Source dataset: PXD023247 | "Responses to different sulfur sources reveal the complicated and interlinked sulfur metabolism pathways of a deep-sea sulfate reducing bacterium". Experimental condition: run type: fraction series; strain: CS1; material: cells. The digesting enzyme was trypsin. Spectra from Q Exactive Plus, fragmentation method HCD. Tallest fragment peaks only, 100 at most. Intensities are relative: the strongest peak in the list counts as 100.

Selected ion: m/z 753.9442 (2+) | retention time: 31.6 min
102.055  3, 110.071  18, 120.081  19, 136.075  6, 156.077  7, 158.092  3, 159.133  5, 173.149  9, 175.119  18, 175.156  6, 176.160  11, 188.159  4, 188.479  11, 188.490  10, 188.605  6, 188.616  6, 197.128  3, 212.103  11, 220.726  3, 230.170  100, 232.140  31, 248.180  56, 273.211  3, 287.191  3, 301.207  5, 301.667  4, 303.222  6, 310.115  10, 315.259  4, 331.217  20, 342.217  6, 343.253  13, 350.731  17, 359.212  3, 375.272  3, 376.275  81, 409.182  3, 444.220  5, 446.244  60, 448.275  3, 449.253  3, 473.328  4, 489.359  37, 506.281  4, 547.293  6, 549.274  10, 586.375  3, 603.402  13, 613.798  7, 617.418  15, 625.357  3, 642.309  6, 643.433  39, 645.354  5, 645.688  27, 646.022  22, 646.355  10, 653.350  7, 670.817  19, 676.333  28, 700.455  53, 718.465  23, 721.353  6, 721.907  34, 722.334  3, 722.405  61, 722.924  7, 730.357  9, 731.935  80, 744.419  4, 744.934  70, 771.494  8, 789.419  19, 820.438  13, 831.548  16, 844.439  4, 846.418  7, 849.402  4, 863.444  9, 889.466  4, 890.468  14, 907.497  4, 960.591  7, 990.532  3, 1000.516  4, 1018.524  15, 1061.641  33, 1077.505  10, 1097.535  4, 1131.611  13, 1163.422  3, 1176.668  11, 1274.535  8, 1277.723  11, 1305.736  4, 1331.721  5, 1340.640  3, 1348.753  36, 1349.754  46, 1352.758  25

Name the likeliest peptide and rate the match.
(tmt)-TDTELTQLK(tmt) [99%]

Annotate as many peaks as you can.
376.28: y1+, 489.36: y2+, 617.42: y3+, 718.47: y4+, 831.55: y5+, 960.59: y6+, 1061.64: y7+, 1176.67: y8+, 331.22: b1+, 446.24: b2+, 547.29: b3+, 676.33: b4+, 789.42: b5+, 890.47: b6+, 1018.52: b7+, 1131.61: b8+, 700.46: y4-H2O+, 350.73: y4-H2O++, 1000.52: b7-H2O+, 303.22: a1+, 990.53: a7+, 744.93: prec-H2O++, 102.06: imm(E), 230.17: cleaved tag

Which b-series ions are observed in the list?
b1, b2, b3, b4, b5, b6, b7 and b8.

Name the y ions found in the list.
y1, y2, y3, y4, y5, y6, y7 and y8.

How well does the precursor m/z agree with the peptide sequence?
Since the calculated m/z is 753.9426, the error works out to +2.1 ppm.